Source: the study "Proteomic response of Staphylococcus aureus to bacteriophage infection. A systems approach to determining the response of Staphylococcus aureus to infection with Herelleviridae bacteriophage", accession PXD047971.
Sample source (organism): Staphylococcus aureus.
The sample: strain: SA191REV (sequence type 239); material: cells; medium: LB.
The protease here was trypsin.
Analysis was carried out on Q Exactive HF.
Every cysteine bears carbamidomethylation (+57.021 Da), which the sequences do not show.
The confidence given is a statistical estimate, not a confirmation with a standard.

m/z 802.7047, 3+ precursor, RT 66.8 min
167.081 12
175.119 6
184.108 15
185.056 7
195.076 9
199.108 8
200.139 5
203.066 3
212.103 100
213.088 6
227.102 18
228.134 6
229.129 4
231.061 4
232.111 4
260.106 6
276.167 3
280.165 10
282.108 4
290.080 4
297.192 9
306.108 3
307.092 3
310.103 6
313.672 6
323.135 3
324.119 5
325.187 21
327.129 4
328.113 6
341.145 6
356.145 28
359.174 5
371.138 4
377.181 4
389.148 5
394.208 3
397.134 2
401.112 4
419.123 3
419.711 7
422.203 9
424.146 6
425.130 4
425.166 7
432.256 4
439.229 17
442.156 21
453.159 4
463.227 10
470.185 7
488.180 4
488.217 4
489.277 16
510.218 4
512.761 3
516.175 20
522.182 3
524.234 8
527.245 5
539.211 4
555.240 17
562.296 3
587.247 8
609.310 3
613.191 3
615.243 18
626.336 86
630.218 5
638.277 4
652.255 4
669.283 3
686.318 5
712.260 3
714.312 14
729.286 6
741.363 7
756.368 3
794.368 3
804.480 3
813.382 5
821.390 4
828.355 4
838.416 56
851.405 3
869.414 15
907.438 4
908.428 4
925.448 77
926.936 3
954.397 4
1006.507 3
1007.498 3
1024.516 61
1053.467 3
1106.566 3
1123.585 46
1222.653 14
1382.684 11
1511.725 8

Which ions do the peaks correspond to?
175.119 [y1 +R] | 276.167 [y2 +T] | 432.256 [y4 +GV] | 489.277 [y5 +G] | 626.336 [y6 +H] | 313.672 [y6^2+] | 741.363 [y7 +D] | 838.416 [y8 +P] | 419.711 [y8^2+] | 925.448 [y9 +S] | 463.227 [y9^2+] | 1024.516 [y10 +V] | 512.761 [y10^2+] | 1123.585 [y11 +V] | 562.296 [y11^2+] | 1222.653 [y12 +V] | 1382.684 [y13 +C] | 1511.725 [y14 +E] | 756.368 [y14^2+] | 869.414 [y16^2+ +PE] | 231.061 [b2 +DD] | 328.113 [b3 +P] | 442.156 [b4 +N] | 555.240 [b5 +I] | 669.283 [b6 +N] | 609.310 [y6-17] | 821.390 [y8-17] | 907.438 [y9-18] | 908.428 [y9-17] | 1006.507 [y10-18] | 1007.498 [y10-17] | 1106.566 [y11-17] | 310.103 [b3-18] | 424.146 [b4-18] | 425.130 [b4-17] | 652.255 [b6-17] | 203.066 [a2] | 527.245 [a5] | 184.108 [int. PN-28] | 199.108 [int. PE-28] | 200.139 [int. NI-28] | 212.103 [int. PN] | 213.088 [int. DP] | 227.102 [int. PE] | 228.134 [int. NI] | 232.111 [int. CV-28] | 260.106 [int. CV] | 290.080 [int. EC] | 323.135 [int. NPE-18] | 325.187 [int. PNI] | 327.129 [int. DPN] | 341.145 [int. NPE] | 356.145 [int. PEE] | 359.174 [int. CVV] | 371.138 [int. ECV-18] | 389.148 [int. ECV] | 401.112 [int. EEC-18] | 419.123 [int. EEC] | 439.229 [int. PNIN] | 470.185 [int. NPEE] | 488.217 [int. ECVV] | 516.175 [int. PEEC] | 615.243 [int. PEECV] | 714.312 [int. PEECVV]

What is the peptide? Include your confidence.
DDPNINPEECVVVSPDHGGVTR (confidence 0.99)

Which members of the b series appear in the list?
b2, b3, b4, b5 and b6.

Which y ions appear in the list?
y1, y2, y4, y5, y6, y7, y8, y9, y10, y11, y12, y13, y14 and y16.